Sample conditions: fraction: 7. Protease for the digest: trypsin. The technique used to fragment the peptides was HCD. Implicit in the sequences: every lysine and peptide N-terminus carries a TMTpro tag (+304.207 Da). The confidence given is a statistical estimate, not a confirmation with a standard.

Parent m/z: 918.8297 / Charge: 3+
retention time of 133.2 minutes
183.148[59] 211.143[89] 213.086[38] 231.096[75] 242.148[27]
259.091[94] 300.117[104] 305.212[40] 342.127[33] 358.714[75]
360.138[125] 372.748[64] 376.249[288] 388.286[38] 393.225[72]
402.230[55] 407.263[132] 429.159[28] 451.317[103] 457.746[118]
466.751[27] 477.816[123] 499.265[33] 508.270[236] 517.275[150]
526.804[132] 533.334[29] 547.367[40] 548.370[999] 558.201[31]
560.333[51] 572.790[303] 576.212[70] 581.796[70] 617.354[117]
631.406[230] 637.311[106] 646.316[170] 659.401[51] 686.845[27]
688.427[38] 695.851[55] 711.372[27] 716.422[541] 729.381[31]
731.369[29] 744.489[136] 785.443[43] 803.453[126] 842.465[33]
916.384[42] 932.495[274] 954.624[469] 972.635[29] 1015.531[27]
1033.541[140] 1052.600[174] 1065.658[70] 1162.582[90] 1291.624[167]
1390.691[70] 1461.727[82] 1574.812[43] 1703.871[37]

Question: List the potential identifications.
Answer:
  APSGVSETEEVALQPLLT(ph)PK, very strong

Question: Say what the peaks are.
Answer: internal PL-CO at 183.148, internal PL at 211.143, internal ET-H2O at 213.086, internal ET at 231.096, internal LQ at 242.148, internal EE at 259.091, tag ion at 305.212, internal ETE-H2O at 342.127, internal ETE at 360.138, y4-H3PO4++ at 372.748, b1 at 376.249, y1 at 451.317, y6-H3PO4++ at 477.816, y6++ at 526.804, y2 at 548.370, b3 at 560.333, b4 at 617.354, y3-H3PO4 at 631.406, a5 at 688.427, y3-H2O at 711.372, b5 at 716.422, y3 at 729.381, y4-H3PO4 at 744.489, b6-H2O at 785.443, b6 at 803.453, y4 at 842.465, b7 at 932.495, y6-H3PO4 at 954.624, b8-H2O at 1015.531, b8 at 1033.541, y6 at 1052.600, b9 at 1162.582, b10 at 1291.624, b11 at 1390.691, b12 at 1461.727, b13 at 1574.812

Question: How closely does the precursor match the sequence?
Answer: The calculated m/z equals 918.8323; accordingly, the error equals -2.8 ppm.

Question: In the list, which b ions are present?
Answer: b1, b3, b4, b5, b6, b7, b8, b9, b10, b11, b12 and b13.

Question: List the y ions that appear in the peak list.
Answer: y1, y2, y3, y4 and y6.